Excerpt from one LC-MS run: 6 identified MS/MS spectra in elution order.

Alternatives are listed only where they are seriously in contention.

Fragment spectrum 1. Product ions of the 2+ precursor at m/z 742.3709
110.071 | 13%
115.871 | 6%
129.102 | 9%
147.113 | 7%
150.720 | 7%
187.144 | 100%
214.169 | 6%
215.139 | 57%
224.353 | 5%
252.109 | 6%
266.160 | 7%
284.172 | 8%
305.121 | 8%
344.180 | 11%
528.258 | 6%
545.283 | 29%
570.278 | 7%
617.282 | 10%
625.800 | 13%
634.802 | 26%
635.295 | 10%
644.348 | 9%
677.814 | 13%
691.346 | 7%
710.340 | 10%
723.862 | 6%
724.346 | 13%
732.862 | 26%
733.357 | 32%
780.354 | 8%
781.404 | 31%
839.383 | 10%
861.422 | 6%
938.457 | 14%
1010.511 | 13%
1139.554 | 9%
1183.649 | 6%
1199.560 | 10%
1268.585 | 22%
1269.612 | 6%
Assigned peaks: [(110.07, "immonium H"), (129.10, "y1-H2O"), (147.11, "y1"), (187.14, "a2"), (215.14, "b2"), (252.11, "NH internal"), (266.16, "y2-H2O"), (284.17, "y2"), (344.18, "b3"), (528.26, "y4-NH3"), (545.28, "y4"), (570.28, "y9++"), (625.80, "y10-H2O++"), (634.80, "y10++"), (644.35, "y5"), (691.35, "y11++"), (732.86, "parent-H2O++"), (733.36, "parent-NH3++"), (781.40, "y6"), (839.38, "b7"), (938.46, "b8"), (1010.51, "y8"), (1139.55, "y9"), (1199.56, "b10"), (1268.59, "y10")]
Proposed peptide: TLEETQHVFNHK isolated at M+1 (confident, 99%)
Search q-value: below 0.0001

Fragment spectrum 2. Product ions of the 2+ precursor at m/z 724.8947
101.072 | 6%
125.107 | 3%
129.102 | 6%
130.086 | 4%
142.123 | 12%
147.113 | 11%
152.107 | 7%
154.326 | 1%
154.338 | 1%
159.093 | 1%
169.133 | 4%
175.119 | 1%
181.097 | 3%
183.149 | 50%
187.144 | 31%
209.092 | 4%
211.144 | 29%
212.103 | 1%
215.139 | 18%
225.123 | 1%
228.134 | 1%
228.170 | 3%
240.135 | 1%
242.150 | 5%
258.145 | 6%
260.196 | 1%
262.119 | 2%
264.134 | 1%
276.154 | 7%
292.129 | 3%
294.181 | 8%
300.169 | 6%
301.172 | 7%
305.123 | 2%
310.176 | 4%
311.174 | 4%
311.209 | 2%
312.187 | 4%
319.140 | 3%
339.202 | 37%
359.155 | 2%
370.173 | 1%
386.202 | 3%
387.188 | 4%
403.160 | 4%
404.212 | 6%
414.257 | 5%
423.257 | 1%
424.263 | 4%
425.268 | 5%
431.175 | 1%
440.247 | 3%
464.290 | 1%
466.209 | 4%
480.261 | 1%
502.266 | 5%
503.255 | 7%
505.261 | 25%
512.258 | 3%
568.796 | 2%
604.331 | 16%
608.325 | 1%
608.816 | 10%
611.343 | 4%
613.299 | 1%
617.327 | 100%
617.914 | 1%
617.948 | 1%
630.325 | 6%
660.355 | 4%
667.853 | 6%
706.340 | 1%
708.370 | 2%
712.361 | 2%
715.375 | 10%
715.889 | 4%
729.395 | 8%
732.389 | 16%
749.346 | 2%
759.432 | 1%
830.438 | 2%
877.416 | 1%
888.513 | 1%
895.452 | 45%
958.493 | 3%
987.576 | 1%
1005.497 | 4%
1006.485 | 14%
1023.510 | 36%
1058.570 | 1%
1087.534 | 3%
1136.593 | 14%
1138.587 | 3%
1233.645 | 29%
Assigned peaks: [(101.07, "immonium Q"), (129.10, "y1-H2O"), (130.09, "y1-NH3"), (147.11, "y1"), (183.15, "PL-CO internal"), (187.14, "a2"), (211.14, "PL internal"), (215.14, "b2"), (228.13, "QV internal"), (242.15, "LQ internal"), (258.15, "y2-H2O"), (264.13, "QY-CO internal"), (276.15, "y2"), (292.13, "QY internal"), (294.18, "b3-H2O"), (339.20, "PLQ internal"), (359.16, "TQE internal"), (386.20, "y3-H2O"), (387.19, "y3-NH3"), (404.21, "y3"), (440.25, "TPLQ internal"), (502.27, "PLQY internal"), (503.26, "y8-H2O++"), (505.26, "y4"), (512.26, "y8++"), (568.80, "y9++"), (604.33, "y5"), (608.33, "y10-H2O++"), (608.82, "y10-NH3++"), (617.33, "y10++"), (630.33, "PLQYQ internal"), (667.85, "y11++"), (729.40, "PLQYQV internal"), (732.39, "y6"), (895.45, "y7"), (1005.50, "y8-H2O"), (1006.49, "y8-NH3"), (1023.51, "y8"), (1136.59, "y9"), (1233.65, "y10")]
Proposed peptide: LTPLQYQVTQEK isolated at M+1 (confident, 99%)
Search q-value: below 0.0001

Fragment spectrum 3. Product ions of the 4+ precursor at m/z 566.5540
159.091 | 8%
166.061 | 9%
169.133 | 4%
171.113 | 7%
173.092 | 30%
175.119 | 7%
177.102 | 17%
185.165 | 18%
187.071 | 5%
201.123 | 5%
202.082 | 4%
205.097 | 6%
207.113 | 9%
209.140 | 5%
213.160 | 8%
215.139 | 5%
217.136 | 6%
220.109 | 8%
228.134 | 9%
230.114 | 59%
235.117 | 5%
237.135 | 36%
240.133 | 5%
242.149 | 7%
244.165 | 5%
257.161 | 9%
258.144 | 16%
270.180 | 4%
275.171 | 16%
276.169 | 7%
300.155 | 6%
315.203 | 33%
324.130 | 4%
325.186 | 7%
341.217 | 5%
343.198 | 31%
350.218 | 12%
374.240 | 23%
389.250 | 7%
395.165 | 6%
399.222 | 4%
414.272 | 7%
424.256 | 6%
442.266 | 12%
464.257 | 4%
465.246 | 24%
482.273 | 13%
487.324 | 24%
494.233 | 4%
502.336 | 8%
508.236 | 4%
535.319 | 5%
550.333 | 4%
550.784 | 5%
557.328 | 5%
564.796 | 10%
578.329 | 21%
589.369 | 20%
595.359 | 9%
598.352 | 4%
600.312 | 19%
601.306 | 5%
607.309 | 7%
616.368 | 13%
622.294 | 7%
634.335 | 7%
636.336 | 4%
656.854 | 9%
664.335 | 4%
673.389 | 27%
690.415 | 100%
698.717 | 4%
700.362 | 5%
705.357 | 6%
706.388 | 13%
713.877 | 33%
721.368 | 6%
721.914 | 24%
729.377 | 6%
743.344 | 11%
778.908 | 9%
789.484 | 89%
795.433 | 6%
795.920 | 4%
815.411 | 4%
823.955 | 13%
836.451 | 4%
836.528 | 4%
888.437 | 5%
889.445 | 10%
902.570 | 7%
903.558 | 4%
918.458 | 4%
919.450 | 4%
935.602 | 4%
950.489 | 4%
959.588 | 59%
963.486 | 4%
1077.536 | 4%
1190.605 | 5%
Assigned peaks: [(209.14, "a2"), (237.14, "b2"), (244.17, "y4++"), (257.16, "y2-H2O"), (258.14, "y2-NH3"), (275.17, "y2"), (300.16, "GEI internal"), (324.13, "GEH internal"), (341.22, "IQV internal"), (350.22, "b3"), (374.24, "y3"), (395.17, "GEHA internal"), (399.22, "GEIV internal"), (465.25, "b4"), (487.32, "y4"), (550.33, "a5"), (564.80, "b10++"), (578.33, "b5"), (598.35, "y5-H2O"), (600.31, "b11++"), (616.37, "y5"), (636.34, "y11++"), (656.85, "b12++"), (673.39, "y6"), (705.36, "b13-NH3++"), (706.39, "b6"), (713.88, "b13++"), (729.38, "y13++"), (778.91, "y14++"), (815.41, "b15-NH3++"), (836.45, "y7"), (888.44, "b16++"), (950.49, "y8")]
Proposed peptide: VHLDIQVGEHAINYGEIVQK isolated at M+1 (confident, 99%)
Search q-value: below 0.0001

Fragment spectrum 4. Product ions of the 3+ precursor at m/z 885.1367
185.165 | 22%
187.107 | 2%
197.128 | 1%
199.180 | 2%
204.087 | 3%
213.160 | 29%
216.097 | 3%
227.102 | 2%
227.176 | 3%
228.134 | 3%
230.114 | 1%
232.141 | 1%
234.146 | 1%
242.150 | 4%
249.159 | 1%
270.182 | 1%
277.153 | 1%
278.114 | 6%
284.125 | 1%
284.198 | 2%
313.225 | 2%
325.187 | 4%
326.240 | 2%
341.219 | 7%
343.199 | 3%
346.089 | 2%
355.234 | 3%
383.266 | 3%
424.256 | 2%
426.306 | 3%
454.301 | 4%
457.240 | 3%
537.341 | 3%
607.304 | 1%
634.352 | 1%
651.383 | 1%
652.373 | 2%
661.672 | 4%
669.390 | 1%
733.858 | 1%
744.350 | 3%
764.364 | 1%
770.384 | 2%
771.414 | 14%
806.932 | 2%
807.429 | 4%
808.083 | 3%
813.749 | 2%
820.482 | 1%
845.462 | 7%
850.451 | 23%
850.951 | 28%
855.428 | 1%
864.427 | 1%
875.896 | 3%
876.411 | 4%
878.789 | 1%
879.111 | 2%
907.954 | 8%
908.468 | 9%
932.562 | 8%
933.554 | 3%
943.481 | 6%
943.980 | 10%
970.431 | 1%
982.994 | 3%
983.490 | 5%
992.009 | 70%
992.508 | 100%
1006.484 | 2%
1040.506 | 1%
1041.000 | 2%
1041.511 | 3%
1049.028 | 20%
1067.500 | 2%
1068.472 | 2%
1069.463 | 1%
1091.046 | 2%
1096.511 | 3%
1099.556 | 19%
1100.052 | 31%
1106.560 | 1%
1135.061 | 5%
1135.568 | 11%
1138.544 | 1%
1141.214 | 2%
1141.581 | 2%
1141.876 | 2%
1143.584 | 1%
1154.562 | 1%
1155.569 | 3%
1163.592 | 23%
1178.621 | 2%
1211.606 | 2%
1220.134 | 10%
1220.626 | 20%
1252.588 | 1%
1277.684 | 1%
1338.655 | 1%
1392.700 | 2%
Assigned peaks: [(185.17, "a2"), (199.18, "LL-CO internal"), (213.16, "b2"), (216.10, "TN internal"), (227.18, "LL internal"), (228.13, "QV internal"), (230.11, "GAT internal"), (232.14, "y2"), (242.15, "IQ internal"), (284.13, "PAD internal"), (284.20, "LLG internal"), (326.24, "b3"), (341.22, "IQV internal"), (343.20, "LGAT internal"), (355.23, "LLGA internal"), (383.27, "b4"), (426.31, "a5"), (454.30, "b5"), (537.34, "b6-H2O"), (651.38, "b7-H2O"), (652.37, "b7-NH3"), (669.39, "b7"), (771.41, "y14++"), (806.93, "y15++"), (807.43, "y15++ M+1"), (813.75, "y24+++"), (845.46, "y7"), (850.45, "y16++"), (850.95, "y16++ M+1"), (878.79, "parent-NH3+++"), (907.95, "y17++"), (943.48, "y18++"), (943.98, "y18++ M+1"), (982.99, "y19-H2O++"), (983.49, "y19-NH3++"), (992.01, "y19++"), (992.51, "y19++ M+1"), (1040.51, "y20-NH3++"), (1041.00, "y20-NH3++ M+1"), (1041.51, "y20-NH3++ M+2"), (1049.03, "y20++"), (1091.05, "y21-NH3++"), (1099.56, "y21++"), (1100.05, "y21++ M+1"), (1135.06, "y22++"), (1135.57, "y22++ M+1"), (1154.56, "y23-H2O++"), (1163.59, "y23++"), (1211.61, "y24-NH3++"), (1220.13, "y24++"), (1220.63, "y24++ M+1")]
Proposed peptide: VLLGATNPADSAPGTIRGDLC(+57.02)IQVGR isolated at M+2 (confident, 99%)
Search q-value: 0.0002

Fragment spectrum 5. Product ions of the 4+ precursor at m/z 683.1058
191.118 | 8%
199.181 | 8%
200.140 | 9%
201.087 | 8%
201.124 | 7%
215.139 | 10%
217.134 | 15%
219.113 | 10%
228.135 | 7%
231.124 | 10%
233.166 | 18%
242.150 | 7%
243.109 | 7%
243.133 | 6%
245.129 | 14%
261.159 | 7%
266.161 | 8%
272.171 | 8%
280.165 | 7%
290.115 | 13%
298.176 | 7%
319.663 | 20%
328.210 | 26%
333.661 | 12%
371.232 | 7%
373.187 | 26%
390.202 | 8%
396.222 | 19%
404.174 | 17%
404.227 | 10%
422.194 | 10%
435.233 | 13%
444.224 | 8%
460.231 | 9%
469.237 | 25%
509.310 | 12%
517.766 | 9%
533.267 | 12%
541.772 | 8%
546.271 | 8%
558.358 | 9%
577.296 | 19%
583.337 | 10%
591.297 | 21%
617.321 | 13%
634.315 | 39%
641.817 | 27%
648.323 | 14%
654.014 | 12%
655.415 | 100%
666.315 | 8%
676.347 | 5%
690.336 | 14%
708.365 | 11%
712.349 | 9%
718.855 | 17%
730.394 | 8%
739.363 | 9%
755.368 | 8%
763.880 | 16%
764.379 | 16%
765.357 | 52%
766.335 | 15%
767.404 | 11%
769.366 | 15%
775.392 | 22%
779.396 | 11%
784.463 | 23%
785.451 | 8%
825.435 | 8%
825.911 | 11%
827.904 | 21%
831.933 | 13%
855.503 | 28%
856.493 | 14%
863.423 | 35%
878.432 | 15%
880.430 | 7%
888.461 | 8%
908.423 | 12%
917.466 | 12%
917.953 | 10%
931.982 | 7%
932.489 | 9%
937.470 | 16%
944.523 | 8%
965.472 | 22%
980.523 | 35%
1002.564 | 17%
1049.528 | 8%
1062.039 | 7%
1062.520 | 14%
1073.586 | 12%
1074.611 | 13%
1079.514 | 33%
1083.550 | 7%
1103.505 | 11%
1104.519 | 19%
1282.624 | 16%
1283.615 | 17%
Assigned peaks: [(266.16, "b2"), (328.21, "y6++"), (371.23, "y3-NH3"), (373.19, "PFQ internal"), (396.22, "PGIQ internal"), (444.22, "PFQA internal"), (509.31, "PGIQI internal"), (533.27, "b8-NH3++"), (541.77, "b8++"), (558.36, "y5"), (577.30, "b9++"), (591.30, "QLYW internal"), (641.82, "b10++"), (655.42, "y6"), (690.34, "b11++"), (755.37, "b12-NH3++"), (763.88, "b12++"), (764.38, "b12++ M+1"), (779.40, "y14-NH3++"), (784.46, "y7"), (827.90, "b13++"), (855.50, "y8"), (863.42, "b14++"), (1002.56, "y9"), (1062.52, "y18++"), (1073.59, "y10"), (1282.62, "b10")]
Proposed peptide: KHPQLYWEAEPFQAFAEPGIQIK isolated at M+2 (confident, 99%)
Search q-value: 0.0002

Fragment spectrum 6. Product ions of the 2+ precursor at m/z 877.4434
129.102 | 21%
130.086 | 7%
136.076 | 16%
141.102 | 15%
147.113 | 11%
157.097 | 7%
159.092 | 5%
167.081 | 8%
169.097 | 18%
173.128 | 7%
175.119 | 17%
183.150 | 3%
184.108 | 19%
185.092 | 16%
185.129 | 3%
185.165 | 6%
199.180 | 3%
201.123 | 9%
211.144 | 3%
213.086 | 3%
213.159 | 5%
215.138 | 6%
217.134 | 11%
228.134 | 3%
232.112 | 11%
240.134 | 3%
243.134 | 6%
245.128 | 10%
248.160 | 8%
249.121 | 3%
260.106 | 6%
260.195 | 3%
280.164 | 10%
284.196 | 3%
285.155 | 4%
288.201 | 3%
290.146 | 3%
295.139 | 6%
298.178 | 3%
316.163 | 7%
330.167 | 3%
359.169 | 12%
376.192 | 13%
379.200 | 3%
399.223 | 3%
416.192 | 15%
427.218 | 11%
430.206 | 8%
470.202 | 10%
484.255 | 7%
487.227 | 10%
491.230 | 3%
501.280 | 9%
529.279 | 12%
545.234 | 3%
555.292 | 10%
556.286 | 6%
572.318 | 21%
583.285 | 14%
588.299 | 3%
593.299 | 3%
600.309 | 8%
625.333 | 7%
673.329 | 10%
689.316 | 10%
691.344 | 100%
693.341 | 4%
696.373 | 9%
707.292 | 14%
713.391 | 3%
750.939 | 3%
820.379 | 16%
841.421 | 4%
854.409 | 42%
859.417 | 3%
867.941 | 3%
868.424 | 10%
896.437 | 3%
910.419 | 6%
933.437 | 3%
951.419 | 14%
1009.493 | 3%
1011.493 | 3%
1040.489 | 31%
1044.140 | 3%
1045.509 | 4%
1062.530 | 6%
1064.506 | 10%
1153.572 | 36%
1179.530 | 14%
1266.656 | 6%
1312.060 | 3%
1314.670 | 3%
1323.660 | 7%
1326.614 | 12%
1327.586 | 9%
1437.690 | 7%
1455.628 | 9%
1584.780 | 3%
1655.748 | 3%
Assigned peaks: [(129.10, "y1-H2O"), (130.09, "y1-NH3"), (136.08, "immonium Y"), (141.10, "a2"), (147.11, "y1"), (159.09, "immonium W"), (169.10, "b2"), (217.13, "PF-CO internal"), (245.13, "PF internal"), (248.16, "y2"), (284.20, "GIL internal"), (285.16, "NGI internal"), (316.16, "b3"), (359.17, "PFN internal"), (379.20, "y3"), (416.19, "PFNG internal"), (430.21, "b4"), (470.20, "b5-NH3"), (487.23, "b5"), (529.28, "PFNGI internal"), (545.23, "PGGTMT internal"), (572.32, "a6"), (583.29, "b6-NH3"), (600.31, "b6"), (673.33, "y7-H2O"), (691.34, "y7"), (696.37, "b7-NH3"), (713.39, "b7"), (841.42, "y15++"), (854.41, "y8"), (867.94, "parent-H2O++"), (868.42, "parent-NH3++"), (1040.49, "y9"), (1045.51, "b9-NH3"), (1062.53, "b9"), (1153.57, "y10"), (1266.66, "y11"), (1323.66, "y12"), (1584.78, "y14")]
Proposed peptide: APFNGILWYPGGTMTK isolated at M+1 (confident, 99%)
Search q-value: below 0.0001

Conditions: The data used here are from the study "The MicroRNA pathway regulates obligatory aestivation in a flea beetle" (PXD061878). In terms of species, the sample is from Psylliodes chrysocephalus. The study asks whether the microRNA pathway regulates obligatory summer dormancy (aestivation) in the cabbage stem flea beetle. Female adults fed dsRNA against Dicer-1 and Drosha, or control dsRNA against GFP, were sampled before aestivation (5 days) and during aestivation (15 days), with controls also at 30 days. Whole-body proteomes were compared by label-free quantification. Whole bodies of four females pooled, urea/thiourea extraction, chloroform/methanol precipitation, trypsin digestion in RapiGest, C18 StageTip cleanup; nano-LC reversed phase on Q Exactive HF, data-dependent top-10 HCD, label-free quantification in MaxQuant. Experimental condition: material: whole body, adult females (pool of 4). Proteolysis was carried out with trypsin. Ion dissociation was performed by HCD.